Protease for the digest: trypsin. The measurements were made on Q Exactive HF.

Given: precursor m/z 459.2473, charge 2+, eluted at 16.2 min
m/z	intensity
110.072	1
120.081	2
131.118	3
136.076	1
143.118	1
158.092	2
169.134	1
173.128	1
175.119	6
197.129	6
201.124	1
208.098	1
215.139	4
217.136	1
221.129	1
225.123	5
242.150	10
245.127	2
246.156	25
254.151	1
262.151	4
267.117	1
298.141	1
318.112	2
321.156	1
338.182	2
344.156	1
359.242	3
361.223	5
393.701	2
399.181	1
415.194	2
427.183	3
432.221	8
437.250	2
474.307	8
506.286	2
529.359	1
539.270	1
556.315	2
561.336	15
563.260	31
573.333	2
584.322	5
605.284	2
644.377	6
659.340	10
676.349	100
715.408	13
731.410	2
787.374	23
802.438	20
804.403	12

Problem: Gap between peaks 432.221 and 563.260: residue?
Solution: The gap amounts to 131.039; the matching residue is methionine (M) at residue mass 131.040.

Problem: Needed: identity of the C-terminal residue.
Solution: Arginine [R].

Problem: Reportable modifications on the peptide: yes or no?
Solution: No modification to report.

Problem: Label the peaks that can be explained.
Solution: 158.092 is y1-NH3, 175.119 is y1, 208.098 is y4-NH3²⁺, 225.123 is b2-NH3, 242.150 is b2, 246.156 is y2, 318.112 is internal MAD, 344.156 is y3-NH3, 393.701 is y7-H2O²⁺, 415.194 is y4-NH3, 432.221 is y4, 563.260 is y5, 676.349 is y6, 787.374 is y7-NH3, 804.403 is y7

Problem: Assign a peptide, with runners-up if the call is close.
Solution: IQIMADAR (high, 99%)

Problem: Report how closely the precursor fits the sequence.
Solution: The m/z should be 459.2473 in theory, so the error is 0.0 ppm.

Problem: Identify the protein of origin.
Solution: Lysine--tRNA ligase (PPAR00522_LOCUS17326, A0A7S0YMZ5, Polytomella parva), residues 212 to 219.

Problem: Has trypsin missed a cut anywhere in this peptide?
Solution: Zero.